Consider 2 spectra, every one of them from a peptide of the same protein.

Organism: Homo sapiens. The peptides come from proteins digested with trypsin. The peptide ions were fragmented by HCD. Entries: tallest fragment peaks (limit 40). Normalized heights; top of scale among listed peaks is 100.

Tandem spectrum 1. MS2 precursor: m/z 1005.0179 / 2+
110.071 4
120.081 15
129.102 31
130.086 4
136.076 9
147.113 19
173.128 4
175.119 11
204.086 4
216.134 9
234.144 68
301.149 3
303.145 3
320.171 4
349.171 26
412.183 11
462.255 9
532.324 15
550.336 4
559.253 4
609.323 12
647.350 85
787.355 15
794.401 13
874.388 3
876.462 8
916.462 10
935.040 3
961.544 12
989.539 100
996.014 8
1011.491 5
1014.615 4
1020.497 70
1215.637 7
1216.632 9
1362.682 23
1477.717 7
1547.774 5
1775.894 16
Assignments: 147.113 is y1 +K | 234.144 is y2 +S | 349.171 is y3 +D | 462.255 is y4 +I | 609.323 is y5 +F | 794.401 is y7 +GQ | 1020.497 is y9 +PE | 1362.682 is y13 | 1477.717 is y14 +N(deam) | 320.171 is b2 +YR | 532.324 is b4 +VL | 647.350 is b5 +N(deam) | 876.462 is b8 +ASA | 989.539 is b9 +I | 1215.637 is b11 +PE | 1547.774 is b14 +GQF | 1775.894 is b16 +ID | 129.102 is y1-H2O | 130.086 is y1-NH3 | 216.134 is y2-H2O | 303.145 is b2-NH3 | 961.544 is a9 | 996.014 is precursor-H2O^2 | 412.183 is PEGQ internal | 559.253 is PEGQF internal | 120.081 is imm F | 136.076 is imm Y | 1216.632 is b11 iso1
Candidate: YRVLN(deam)ASAIPEGQFIDSK [99%]

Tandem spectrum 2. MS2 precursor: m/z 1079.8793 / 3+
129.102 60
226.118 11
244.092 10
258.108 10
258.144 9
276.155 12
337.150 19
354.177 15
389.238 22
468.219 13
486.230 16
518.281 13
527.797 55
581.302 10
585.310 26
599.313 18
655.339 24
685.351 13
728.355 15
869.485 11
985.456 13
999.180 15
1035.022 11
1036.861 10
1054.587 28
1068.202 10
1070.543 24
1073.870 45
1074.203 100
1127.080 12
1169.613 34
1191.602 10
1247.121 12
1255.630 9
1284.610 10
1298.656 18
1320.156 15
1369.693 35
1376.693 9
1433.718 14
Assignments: 276.155 is y2 +EK | 389.238 is y3 +L | 518.281 is y4 +E | 655.339 is y5 +H | 1054.587 is y9 | 527.797 is y9^2 | 1169.613 is y10 +N(deam) | 585.310 is y10^2 | 1298.656 is y11 +E | 1369.693 is y12 +A | 685.351 is y12^2 | 1070.543 is y19^2 | 1127.080 is y20^2 +I | 1191.602 is y21^2 +E | 1255.630 is y22^2 +Q | 1320.156 is y23^2 +E | 1376.693 is y24^2 +L | 1433.718 is y25^2 +N | 1036.861 is y27^3 +NK | 244.092 is b2 +EN | 486.230 is b4 +KN | 599.313 is b5 +L | 728.355 is b6 +E | 985.456 is b8 +QE | 1284.610 is b11 +IAD | 129.102 is y1-H2O | 258.144 is y2-H2O | 1247.121 is y22-NH3^2 | 354.177 is b3-H2O | 468.219 is b4-H2O | 581.302 is b5-H2O | 1073.870 is precursor-H2O^3 | 1074.203 is precursor-NH3^3 | 258.108 is EQ internal
Candidate: ENKNLEQEIADLTEQIAEN(deam)GKTIHELEK [99%]

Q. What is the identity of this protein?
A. Myosin-3 (MYH3, P11055).